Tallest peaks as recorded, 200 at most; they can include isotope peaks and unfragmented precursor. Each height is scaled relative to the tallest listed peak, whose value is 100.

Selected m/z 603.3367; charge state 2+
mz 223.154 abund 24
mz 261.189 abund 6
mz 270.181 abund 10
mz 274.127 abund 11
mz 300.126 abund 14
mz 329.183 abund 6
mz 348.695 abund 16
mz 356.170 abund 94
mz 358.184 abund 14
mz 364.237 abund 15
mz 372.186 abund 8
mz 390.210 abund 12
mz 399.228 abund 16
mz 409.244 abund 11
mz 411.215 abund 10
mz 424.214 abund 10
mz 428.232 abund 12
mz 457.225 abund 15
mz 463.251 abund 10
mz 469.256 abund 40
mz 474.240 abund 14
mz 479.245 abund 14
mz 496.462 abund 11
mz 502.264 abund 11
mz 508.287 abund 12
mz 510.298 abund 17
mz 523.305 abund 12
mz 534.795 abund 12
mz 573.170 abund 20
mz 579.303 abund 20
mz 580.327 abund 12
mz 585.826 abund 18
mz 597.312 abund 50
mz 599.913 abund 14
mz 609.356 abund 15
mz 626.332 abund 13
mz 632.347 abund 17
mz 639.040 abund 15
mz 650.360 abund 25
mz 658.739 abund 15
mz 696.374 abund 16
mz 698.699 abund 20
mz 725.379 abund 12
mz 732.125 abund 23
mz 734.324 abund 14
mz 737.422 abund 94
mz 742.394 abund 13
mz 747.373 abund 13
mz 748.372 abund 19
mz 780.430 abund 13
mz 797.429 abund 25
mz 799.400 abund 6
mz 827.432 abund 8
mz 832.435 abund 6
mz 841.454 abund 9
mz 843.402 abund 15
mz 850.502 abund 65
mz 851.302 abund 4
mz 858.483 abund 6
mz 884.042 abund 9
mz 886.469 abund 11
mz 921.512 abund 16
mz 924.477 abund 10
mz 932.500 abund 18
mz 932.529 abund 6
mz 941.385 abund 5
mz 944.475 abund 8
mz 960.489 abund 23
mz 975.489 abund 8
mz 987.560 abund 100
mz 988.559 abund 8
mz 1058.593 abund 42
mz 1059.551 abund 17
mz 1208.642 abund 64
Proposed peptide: FAHIQVTYVK
Conf.: confident
Modified residues: none
Chemical formula: C58H88N14O14
Precursor mass error: -1.3 ppm
Intensity explained: 49%
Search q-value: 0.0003
Peak annotations: internal QVT (329.183); b6++ (348.695); b3 (356.170); b7-H2O++ (390.210); y3 (409.244); internal VTYV (463.251); b4 (469.256); y4 (510.298); b5-H2O (579.303); b5 (597.312); y5 (609.356); b6 (696.374); y6 (737.422); b7 (797.429); y7 (850.502); a8 (932.500); b8 (960.489); y8 (987.560); y8 isotope (988.559); y9 (1058.593); b9 (1059.551)

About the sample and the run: Sample species: Mus musculus. Sample conditions: treatment: proximity-dependent biotinylation of Lima1 interactors; extract: anti-biotin antibody enrichment of biotinylated peptides. Digestion enzyme: trypsin. The mass spectrometer used for acquisition was timsTOF Pro. Charge deconvolution was applied to those fragments whose charge was readable.